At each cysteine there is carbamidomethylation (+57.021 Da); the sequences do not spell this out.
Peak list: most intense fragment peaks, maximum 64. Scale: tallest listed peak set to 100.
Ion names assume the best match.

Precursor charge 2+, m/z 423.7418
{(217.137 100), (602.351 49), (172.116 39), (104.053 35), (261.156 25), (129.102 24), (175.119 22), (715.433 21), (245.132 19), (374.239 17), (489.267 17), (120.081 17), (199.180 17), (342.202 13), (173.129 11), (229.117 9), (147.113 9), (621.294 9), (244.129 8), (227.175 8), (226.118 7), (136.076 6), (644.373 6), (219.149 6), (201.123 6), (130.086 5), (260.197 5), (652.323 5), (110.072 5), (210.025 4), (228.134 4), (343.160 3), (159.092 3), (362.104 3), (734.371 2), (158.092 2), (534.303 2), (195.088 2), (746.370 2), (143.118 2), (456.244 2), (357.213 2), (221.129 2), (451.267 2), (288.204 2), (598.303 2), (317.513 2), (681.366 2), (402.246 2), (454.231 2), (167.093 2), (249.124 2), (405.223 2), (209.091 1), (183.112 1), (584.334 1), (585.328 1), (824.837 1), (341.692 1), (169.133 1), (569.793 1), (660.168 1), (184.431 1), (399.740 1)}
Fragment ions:
| m/z | ion |
|---|---|
| 104.053 | imm M |
| 129.102 | y(1)-H2O |
| 130.086 | y(1)-NH3 |
| 147.113 | y(1) |
| 199.180 | LL-CO internal |
| 201.123 | LD-CO internal |
| 217.137 | a(2) |
| 227.175 | LL internal |
| 228.134 | LN internal |
| 229.117 | LD internal |
| 244.129 | y(2)-NH3 |
| 245.132 | b(2) |
| 261.156 | y(2) |
| 342.202 | LLD internal |
| 343.160 | DLN internal |
| 357.213 | y(3)-NH3 |
| 374.239 | y(3) |
| 456.244 | LDLN internal |
| 489.267 | y(4) |
| 584.334 | y(5)-H2O |
| 585.328 | y(5)-NH3 |
| 602.351 | y(5) |
| 715.433 | y(6) |
First choice: MLLDLNK (very high, 99%)
PTMs: none
Chemical formula: C37H67N9O11S
Theoretical neutral mass: 845.4681 Da
Precursor error: +1.1 ppm
Cleavages seen: 6 of 6
Protein's organism: Felis catus
Measured neutral mass: 845.469 Da
Order taken from the database: none

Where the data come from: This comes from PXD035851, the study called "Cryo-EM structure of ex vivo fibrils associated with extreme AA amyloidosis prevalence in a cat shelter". The sample derives from Felis catus. Recorded for this sample: strain: domestic short hair; material: kidney; health: AA amyloidosis with renal failure; setting: animal shelter. The protein sample was treated with trypsin for digestion. Acquired on Q Exactive with HCD.